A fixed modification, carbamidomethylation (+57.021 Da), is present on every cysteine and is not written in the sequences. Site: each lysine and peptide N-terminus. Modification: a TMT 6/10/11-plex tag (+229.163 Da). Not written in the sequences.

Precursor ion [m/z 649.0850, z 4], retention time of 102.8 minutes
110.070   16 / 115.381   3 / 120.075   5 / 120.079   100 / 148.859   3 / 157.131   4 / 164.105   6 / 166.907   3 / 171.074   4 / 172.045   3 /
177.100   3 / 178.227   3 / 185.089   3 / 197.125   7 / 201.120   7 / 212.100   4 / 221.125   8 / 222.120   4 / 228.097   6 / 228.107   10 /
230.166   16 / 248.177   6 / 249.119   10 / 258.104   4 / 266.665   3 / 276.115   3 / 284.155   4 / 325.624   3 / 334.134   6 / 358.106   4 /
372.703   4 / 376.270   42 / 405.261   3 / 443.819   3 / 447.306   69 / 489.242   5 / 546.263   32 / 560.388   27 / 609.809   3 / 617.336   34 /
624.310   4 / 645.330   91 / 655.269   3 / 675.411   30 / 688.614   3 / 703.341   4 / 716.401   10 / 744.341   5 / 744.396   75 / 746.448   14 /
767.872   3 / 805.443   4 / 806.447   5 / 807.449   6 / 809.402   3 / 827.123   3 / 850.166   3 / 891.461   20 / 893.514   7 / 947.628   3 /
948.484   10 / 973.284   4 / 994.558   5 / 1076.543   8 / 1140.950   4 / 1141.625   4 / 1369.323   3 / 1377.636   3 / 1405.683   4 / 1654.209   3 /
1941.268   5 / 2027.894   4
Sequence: N(+0.98)GSGVVFGQTSSTFTFADLAK [probable]
Calculated mass: 2592.3477 Da | Matched intensity: 75% | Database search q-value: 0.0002 | Neutral mass: 2592.311 Da | Order not fixed by the main ion series: N1-S3, T10-T13
Matched peaks:
y1	376.270
y2	447.306
y3	560.388
y4	675.411
y5	746.448
y6	893.514
y7	994.558
y8	1141.625
b3	489.242
b4	546.263
b5	645.330
b6	744.396
b7	891.461
b8	948.484
b9	1076.543
a5	617.336
a6	716.401
internal-TF-CO	221.125
internal-TF	249.119
internal-TSS-H2O	258.104
internal-TSS	276.115
internal-FAD	334.134
Imm-F	120.079
cleaved tag	230.166

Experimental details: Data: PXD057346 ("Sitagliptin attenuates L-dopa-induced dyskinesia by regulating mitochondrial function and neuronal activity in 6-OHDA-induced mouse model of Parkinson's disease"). The sample is from Mus musculus. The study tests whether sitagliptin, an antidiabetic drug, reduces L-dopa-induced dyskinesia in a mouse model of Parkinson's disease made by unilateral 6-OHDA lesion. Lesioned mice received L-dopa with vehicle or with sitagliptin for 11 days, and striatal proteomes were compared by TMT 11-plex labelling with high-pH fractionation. Sample conditions: run type: fraction series; material: striatum; mixed conditions: vehicle + L-dopa and sitagliptin + L-dopa; fraction: fraction 09. Peptides were produced with trypsin as the protease. Fragmentation by HCD; spectra measured on Orbitrap Exploris 240.